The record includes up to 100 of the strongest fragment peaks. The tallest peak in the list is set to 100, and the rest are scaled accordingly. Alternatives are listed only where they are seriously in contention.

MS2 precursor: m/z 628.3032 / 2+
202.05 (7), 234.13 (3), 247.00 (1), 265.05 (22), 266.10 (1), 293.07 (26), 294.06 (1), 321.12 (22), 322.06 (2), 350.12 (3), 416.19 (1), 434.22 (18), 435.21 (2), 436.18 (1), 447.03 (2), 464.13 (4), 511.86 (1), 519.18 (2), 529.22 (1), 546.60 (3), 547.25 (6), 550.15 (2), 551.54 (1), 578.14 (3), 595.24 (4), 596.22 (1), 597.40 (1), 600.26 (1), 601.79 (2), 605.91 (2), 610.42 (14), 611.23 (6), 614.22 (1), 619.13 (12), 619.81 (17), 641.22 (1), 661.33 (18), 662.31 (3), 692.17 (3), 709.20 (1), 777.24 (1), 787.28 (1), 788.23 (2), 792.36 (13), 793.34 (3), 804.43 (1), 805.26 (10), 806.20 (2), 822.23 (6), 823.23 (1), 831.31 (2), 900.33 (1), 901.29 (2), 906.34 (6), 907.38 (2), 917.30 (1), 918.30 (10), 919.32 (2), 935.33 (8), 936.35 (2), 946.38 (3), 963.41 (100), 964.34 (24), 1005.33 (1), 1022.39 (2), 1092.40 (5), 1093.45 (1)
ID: YEGNMNIISSK [confident]
Modified residues: none | Elemental formula: C53H86N14O19S | Calculated monoisotopic mass: 1254.5914 Da | Mass error: +0.3 ppm | Matched intensity: 78% | Cleavages seen: 8 of 10 | Residues the ladder does not order: Y1-E2, S10-K11
Annotation: 234.13 y2; 321.12 y3; 434.22 y4; 547.25 y5; 661.33 y6; 792.36 y7; 906.34 y8; 963.41 y9; 293.07 b2; 350.12 b3; 464.13 b4; 595.24 b5; 822.23 b7; 935.33 b8; 946.38 y9-NH3; 578.14 b5-NH3; 692.17 b6-NH3; 805.26 b7-NH3; 918.30 b8-NH3; 265.05 a2; 619.13 parent-H2O++; 435.21 y4 13C; 596.22 b5 13C; 662.31 y6 13C; 793.34 y7 13C; 806.20 b7-NH3 13C; 823.23 b7 13C; 919.32 b8-NH3 13C; 936.35 b8 13C; 964.34 y9 13C

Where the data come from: The sample: run type: standard; material: synthetic tryptic peptide pool. Data were collected with CID fragmentation on Orbitrap Fusion ETD. The fragment scans are low resolution (about ±0.5 m/z). The sample consists of synthetic peptides.